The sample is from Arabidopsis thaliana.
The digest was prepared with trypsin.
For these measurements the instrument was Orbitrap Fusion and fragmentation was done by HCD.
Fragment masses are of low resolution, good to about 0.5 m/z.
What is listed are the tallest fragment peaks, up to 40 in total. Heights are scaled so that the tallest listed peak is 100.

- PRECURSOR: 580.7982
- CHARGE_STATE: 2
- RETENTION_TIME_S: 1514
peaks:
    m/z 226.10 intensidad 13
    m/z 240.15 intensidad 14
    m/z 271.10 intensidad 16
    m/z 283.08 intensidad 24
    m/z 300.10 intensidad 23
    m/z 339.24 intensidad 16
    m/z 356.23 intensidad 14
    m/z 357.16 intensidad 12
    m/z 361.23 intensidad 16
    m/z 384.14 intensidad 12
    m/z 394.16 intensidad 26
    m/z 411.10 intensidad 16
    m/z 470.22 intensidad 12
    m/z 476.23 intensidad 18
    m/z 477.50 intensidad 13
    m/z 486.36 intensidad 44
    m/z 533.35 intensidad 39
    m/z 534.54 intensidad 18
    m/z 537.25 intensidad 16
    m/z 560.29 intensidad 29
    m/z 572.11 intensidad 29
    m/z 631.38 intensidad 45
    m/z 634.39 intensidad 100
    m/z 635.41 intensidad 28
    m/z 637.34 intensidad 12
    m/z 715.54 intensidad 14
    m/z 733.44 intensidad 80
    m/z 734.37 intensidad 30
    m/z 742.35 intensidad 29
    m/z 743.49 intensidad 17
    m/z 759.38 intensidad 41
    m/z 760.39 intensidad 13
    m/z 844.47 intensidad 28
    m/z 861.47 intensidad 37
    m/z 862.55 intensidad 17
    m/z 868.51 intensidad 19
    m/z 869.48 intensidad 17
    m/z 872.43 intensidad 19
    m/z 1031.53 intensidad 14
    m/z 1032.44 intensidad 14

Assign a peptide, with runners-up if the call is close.
1. GNQQVTGDTIK | 0.99

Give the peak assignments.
{"b3-NH3": 283.08, "b3": 300.10, "y3": 361.23, "b4-NH3": 411.10, "y4": 476.23, "y9-H2O(2+)": 486.36, "y5": 533.35, "y5+i": 534.54, "y6": 634.39, "y6+i": 635.41, "y7": 733.44, "y7+i": 734.37, "y8-NH3": 844.47, "y8": 861.47, "y8+i": 862.55}

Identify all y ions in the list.
y3, y4, y5, y6, y7 and y8.

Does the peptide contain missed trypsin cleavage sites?
None present.

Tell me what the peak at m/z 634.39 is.
m/z 634.39 is due to y6, that is, the last 6 residues (TGDTIK), charge 1+.